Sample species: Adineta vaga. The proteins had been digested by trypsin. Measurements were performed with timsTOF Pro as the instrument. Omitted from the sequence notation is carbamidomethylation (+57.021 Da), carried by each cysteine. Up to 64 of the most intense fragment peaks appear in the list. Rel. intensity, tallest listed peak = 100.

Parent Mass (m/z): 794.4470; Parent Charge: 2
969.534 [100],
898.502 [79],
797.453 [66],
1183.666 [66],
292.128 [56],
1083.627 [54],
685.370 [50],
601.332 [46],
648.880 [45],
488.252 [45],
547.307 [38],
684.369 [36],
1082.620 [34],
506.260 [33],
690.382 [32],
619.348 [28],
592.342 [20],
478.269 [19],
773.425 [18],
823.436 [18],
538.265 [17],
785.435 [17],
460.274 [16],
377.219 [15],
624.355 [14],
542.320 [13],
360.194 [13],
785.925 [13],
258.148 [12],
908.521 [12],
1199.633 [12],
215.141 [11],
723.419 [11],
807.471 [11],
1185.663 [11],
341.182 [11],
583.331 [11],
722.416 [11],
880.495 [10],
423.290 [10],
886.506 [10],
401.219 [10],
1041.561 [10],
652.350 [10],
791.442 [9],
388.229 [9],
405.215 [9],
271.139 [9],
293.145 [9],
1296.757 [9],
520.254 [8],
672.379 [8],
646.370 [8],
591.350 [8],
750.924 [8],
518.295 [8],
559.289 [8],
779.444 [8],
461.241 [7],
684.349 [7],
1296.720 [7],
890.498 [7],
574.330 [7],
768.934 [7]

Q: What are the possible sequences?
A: SGFLTLATLHSALEK - very high, 99%

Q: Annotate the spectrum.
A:
ion	m/z
y9	969.534
y8	898.502
y7	797.453
y11	1183.666
b3	292.128
b6-H2O	601.332
y12 2+	648.880
b5-H2O	488.252
y5	547.307
y6	684.369
y10	1082.620
b5	506.260
b7	690.382
b6	619.348
y11 2+	592.342
a5	478.269
b8-H2O	773.425
precursor-H2O 2+	785.435
y4	460.274
a4	377.219
precursor-NH3 2+	785.925
y2-H2O	258.148
b12	1199.633
internal LT	215.141
y11-H2O 2+	583.331
y13 2+	722.416
y8-H2O	880.495
b9-H2O	886.506
b10	1041.561
b8	791.442
b4	405.215
y12	1296.757
b7-H2O	672.379
a6	591.350
y14 2+	750.924
y7-H2O	779.444

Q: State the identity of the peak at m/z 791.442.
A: Assignment for m/z 791.442: b8, i.e. the first 8 residues (SGFLTLAT), charge 1+.

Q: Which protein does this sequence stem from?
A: EF-hand domain-containing protein (JYZ213_LOCUS25220, A0A818N7Q3, Adineta steineri), residues 495 to 509; the same sequence is also encoded elsewhere (other genes: 4).